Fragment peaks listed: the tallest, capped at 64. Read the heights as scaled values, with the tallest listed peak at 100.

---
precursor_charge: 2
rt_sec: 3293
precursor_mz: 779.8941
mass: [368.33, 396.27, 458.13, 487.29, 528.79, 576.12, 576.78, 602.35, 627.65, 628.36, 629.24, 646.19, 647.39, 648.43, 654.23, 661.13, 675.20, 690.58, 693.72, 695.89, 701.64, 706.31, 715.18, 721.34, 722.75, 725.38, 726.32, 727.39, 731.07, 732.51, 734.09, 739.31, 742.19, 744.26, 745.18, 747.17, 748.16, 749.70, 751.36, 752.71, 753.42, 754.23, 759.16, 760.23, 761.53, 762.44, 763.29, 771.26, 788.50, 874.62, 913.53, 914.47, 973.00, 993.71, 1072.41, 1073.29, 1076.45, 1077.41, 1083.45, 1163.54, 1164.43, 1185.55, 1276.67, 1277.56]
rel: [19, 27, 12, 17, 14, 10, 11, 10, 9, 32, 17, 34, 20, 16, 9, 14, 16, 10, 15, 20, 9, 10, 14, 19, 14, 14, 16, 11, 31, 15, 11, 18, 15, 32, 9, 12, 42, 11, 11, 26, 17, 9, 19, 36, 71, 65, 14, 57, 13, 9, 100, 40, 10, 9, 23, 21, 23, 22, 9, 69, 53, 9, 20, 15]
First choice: APNISM[+31.9898]PDVDLNLK
Probability correct: 90%
PTMs: dioxidation on M6
Elemental formula: C66H111N17O24S
Share of listed intensity explained: 41%
Cleavages seen: 9 of 13
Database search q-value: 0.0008
Protein's organism: Homo sapiens
Order taken from the database: P7-V9, N12-K14
Fragment ions: y4 487.29; y5 602.35; y8 913.53; y9 1076.45; y10 1163.54; y11 1276.67; y12++ 695.89; y13++ 744.26; b4 396.27; b6 646.19; b10 1072.41; b11 1185.55; b7-H2O 725.38; b7-NH3 726.32; precursor-H2O++ 771.26; y8 isotope 914.47; y10 isotope 1164.43; y11 isotope 1277.56

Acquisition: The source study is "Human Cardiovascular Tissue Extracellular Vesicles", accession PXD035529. Recorded for this sample: organism: Homo sapiens; material: carotid artery tissue extracellular vesicles. The peptides result from digestion with trypsin. Run on Orbitrap Fusion Lumos, fragmented with CID. Fragments were measured at unit resolution, so match them within 0.5 m/z.